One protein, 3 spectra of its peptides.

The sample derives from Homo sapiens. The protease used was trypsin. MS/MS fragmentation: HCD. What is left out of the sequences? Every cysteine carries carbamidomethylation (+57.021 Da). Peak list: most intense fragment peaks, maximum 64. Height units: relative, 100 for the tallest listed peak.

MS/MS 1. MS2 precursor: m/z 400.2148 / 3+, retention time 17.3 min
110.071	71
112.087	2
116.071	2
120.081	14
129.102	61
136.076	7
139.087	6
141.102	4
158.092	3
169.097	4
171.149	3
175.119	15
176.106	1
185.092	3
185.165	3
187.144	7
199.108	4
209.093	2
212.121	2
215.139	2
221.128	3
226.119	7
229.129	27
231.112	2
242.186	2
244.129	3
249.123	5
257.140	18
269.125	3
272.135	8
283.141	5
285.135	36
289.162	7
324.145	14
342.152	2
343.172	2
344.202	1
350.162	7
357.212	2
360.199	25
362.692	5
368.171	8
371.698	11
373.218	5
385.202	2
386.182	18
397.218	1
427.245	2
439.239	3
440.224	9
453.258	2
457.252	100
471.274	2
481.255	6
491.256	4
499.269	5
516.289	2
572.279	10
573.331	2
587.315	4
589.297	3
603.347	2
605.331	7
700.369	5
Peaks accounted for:
  110.07 immonium H
  112.09 immonium R-NH3
  120.08 immonium F
  141.10 int PA-CO
  158.09 y(1)-NH3
  169.10 int PA
  175.12 y(1)
  187.14 int TI-CO
  215.14 int TI
  221.13 int FT-CO
  229.13 y(4)++
  231.11 int FT-H2O
  242.19 int IK
  244.13 int KD
  249.12 int FT
  257.14 a(2)
  272.14 y(2)-NH3
  283.14 int PAN
  285.14 b(2)
  289.16 y(2)
  343.17 y(3)-NH3
  357.21 int IKD
  360.20 y(3)
  362.69 b(6)-H2O++
  368.17 b(3)-H2O
  371.70 b(6)++
  386.18 b(3)
  439.24 y(4)-H2O
  440.22 y(4)-NH3
  457.25 y(4)
  471.27 a(4)
  481.26 b(4)-H2O
  499.27 b(4)
  572.28 y(5)
  700.37 y(6)
Putative IDs: {"HFTIKDPANR": "confident"}

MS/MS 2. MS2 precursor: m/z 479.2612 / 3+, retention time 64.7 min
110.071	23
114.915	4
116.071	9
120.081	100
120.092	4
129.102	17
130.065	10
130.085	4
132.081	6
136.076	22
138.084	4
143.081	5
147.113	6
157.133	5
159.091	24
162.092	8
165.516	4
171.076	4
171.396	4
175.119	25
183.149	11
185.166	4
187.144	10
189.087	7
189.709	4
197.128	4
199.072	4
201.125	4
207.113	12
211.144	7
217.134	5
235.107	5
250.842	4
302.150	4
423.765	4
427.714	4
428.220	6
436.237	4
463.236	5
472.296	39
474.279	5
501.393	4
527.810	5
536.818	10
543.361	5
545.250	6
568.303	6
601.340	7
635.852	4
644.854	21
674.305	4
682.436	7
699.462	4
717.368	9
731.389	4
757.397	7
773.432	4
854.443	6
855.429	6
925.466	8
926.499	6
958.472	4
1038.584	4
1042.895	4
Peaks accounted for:
  120.08 immonium F
  175.12 y(1)
  207.11 a(2)
  235.11 b(2)
  302.15 int PFG
  423.77 y(7)++
  472.30 y(8)++
  527.81 y(9)-H2O++
  536.82 y(9)++
  601.34 y(10)++
  635.85 y(11)-H2O++
  644.85 y(11)++
  682.44 y(6)-NH3
  699.46 y(6)
Putative IDs: {"FSEEPFGVIVRR": "confident"}

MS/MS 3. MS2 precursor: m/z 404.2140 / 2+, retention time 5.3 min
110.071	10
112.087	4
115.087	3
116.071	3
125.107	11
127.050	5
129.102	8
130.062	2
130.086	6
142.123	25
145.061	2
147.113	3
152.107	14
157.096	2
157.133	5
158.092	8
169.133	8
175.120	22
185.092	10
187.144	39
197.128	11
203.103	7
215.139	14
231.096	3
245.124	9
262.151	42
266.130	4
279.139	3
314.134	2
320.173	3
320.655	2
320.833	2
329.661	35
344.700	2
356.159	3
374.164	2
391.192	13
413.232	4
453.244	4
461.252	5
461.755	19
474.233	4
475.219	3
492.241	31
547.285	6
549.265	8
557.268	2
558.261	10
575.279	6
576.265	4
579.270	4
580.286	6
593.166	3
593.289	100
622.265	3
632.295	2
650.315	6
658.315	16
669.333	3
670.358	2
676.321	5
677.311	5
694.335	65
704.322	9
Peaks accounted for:
  112.09 immonium R-NH3
  158.09 y(1)-NH3
  175.12 y(1)
  185.09 int TT-H2O
  187.14 a(2)
  197.13 b(2)-H2O
  203.10 int TT
  215.14 b(2)
  231.10 int TE
  245.12 y(2)-NH3
  262.15 y(2)
  374.16 y(3)-NH3
  391.19 y(3)
  474.23 y(4)-H2O
  475.22 y(4)-NH3
  492.24 y(4)
  575.28 y(5)-H2O
  576.27 y(5)-NH3
  593.29 y(5)
  676.32 y(6)-H2O
  677.31 y(6)-NH3
  694.34 y(6)
Putative IDs: {"LTTTESR": "confident"}

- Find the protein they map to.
  Lysosomal alpha-glucosidase (GAA, P10253).

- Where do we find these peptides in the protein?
  HFTIKDPANR (180-189), FSEEPFGVIVRR (213-224), LTTTESR (831-837).

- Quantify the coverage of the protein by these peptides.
  Covered: 29 of 952 residues = 3%.